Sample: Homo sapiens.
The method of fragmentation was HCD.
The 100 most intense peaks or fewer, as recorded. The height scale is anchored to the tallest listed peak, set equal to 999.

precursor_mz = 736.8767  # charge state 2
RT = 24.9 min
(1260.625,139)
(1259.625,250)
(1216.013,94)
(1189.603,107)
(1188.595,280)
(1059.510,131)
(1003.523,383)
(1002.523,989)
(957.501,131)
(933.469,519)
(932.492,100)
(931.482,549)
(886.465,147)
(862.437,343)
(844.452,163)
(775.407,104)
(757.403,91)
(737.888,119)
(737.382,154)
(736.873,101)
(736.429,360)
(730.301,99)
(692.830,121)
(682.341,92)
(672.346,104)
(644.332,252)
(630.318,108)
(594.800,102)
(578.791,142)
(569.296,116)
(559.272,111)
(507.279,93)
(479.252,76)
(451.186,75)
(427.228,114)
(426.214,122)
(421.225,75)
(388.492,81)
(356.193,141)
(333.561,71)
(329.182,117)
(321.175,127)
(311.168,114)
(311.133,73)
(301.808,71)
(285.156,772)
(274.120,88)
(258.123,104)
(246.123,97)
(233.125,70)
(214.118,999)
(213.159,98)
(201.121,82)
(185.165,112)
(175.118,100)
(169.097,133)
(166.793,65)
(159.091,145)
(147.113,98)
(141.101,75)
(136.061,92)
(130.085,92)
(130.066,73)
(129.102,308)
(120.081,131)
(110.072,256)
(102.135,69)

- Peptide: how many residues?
  The peptide has 14 residues.

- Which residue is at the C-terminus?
  Residue: lysine (K).

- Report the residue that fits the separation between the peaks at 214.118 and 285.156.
  Measured gap 71.038 versus residue mass 71.037: a match to alanine (A).

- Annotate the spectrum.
  147.113 y(1); 321.175 y(3); 507.279 y(5); 644.332 y(6); 844.452 y(8); 931.482 y(9); 1002.523 y(10); 1188.595 y(11); 594.800 y(11)++; 1259.625 y(12); 630.318 y(12)++; 214.118 b(2); 285.156 b(3); 129.102 y(1)-H2O; 130.085 y(1)-NH3; 736.873 precursor++; 201.121 int SL; 258.123 int AW; 110.072 imm(H); 159.091 imm(W); 932.492 y(9) isotope; 1003.523 y(10) isotope; 1189.603 y(11) isotope; 1260.625 y(12) isotope

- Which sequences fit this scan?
  VNAWASSLHSVSSK
Estimated confidence: high, 99%

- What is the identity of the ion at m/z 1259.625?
  The m/z 1259.625 peak is y(12), meaning the last 12 residues (AWASSLHSVSSK), charge 1+.